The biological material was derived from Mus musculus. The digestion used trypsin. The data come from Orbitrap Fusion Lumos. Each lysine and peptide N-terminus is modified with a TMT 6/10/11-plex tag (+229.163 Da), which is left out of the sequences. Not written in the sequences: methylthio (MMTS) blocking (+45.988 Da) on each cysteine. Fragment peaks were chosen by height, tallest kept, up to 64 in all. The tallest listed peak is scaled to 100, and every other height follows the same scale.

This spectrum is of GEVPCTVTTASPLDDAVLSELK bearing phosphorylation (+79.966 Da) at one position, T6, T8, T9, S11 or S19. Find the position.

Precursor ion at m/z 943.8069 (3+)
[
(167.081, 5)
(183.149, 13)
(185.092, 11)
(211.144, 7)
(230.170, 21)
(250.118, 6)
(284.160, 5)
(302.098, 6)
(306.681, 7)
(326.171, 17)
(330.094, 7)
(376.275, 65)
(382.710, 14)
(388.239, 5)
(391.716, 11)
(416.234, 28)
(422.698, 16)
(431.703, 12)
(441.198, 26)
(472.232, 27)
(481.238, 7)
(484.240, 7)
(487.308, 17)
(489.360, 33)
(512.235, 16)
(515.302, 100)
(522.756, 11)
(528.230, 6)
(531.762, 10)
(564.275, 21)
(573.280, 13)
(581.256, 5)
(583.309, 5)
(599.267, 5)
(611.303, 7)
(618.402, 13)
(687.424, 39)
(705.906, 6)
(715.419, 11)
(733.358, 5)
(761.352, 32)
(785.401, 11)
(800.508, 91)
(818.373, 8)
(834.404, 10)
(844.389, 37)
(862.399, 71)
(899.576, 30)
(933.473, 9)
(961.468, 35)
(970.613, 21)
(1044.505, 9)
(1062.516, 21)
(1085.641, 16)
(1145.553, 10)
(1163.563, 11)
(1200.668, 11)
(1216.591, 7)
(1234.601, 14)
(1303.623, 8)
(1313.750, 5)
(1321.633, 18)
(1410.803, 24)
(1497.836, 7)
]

On the basis of y(4) at 785.401 and b(11) at 1321.633, the site that fits is S19, not S11. Evidence: y(4) at 785.401, b(10) at 1234.601 and b(11) at 1321.633. Fits S19. Does not fit T9. Checked against b(8) at 1062.516, b(10) at 1234.601 and b(11) at 1321.633: S19 fits, no fit for T8. The site turns out to be S19: GEVPCTVTTASPLDDAVLS(ph)ELK.

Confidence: 99%
Peak identities:
- 376.275: y(1)
- 489.360: y(2)
- 618.402: y(3)
- 785.401: y(4)
- 416.234: b(2)
- 515.302: b(3)
- 761.352: b(5)
- 862.399: b(6)
- 961.468: b(7)
- 1062.516: b(8)
- 1163.563: b(9)
- 1234.601: b(10)
- 1321.633: b(11)
- 687.424: y(4)-H3PO4
- 800.508: y(5)-H3PO4
- 899.576: y(6)-H3PO4
- 970.613: y(7)-H3PO4
- 1085.641: y(8)-H3PO4
- 583.309: y(8)-H2O(2+)
- 1200.668: y(9)-H3PO4
- 1313.750: y(10)-H3PO4
- 1410.803: y(11)-H3PO4
- 705.906: y(11)-H3PO4(2+)
- 1497.836: y(12)-H3PO4
- 844.389: b(6)-H2O
- 1044.505: b(8)-H2O
- 1145.553: b(9)-H2O
- 1216.591: b(10)-H2O
- 1303.623: b(11)-H2O
- 388.239: a(2)
- 487.308: a(3)
- 733.358: a(5)
- 834.404: a(6)
- 933.473: a(7)
- 167.081: internal SP-H2O
- 183.149: internal PL-CO
- 185.092: internal SP
- 211.144: internal PL
- 302.098: internal DDA
- 326.171: internal EVP
- 441.198: internal PLDD
- 512.235: internal PLDDA
- 611.303: internal PLDDAV
- 230.170: whole tag